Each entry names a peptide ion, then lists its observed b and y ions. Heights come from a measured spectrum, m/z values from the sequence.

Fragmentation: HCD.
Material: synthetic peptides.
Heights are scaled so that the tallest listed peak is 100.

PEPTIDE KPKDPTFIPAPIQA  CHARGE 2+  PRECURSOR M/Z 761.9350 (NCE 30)
218.114,59 (y2+)
226.155,15 (b2+)
428.250,80 (y4+)
469.277,8 (b4+)
499.287,8 (y5+)
512.795,16 (b9++)
548.313,20 (b10++)
596.340,62 (y6+)
596.840,27 (b11++)
653.382,13 (b12++)
709.424,6 (y7+)
717.411,23 (b13++)
814.446,11 (b7+)
927.530,100 (b8+)
1095.620,88 (b10+)
1305.757,35 (b12+)

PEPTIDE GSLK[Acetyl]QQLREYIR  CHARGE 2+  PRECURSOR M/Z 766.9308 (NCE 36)
145.061,3 (b2+)
175.119,100 (y1+)
258.145,7 (b3+)
288.203,15 (y2+)
428.250,19 (b4+)
451.266,38 (y3+)
477.280,2 (b8++)
489.280,5 (y7++)
541.801,8 (b9++)
553.309,6 (y8++)
556.309,7 (b5+)
580.309,26 (y4+)
638.362,8 (y9++)
684.367,6 (b6+)
694.904,10 (y10++)
736.410,3 (y5+)
738.420,6 (y11++)
797.452,5 (b7+)
849.494,5 (y6+)
953.553,10 (b8+)
1082.595,25 (b9+)
1105.611,3 (y8+)
1245.659,21 (b10+)
1358.743,22 (b11+)

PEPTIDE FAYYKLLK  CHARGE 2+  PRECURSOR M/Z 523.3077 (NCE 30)
147.113,13 (y1+)
219.113,48 (b2+)
382.176,10 (b3+)
414.255,25 (y6++)
449.773,14 (y7++)
501.376,21 (y4+)
545.239,4 (b4+)
664.439,40 (y5+)
827.503,100 (y6+)
898.540,44 (y7+)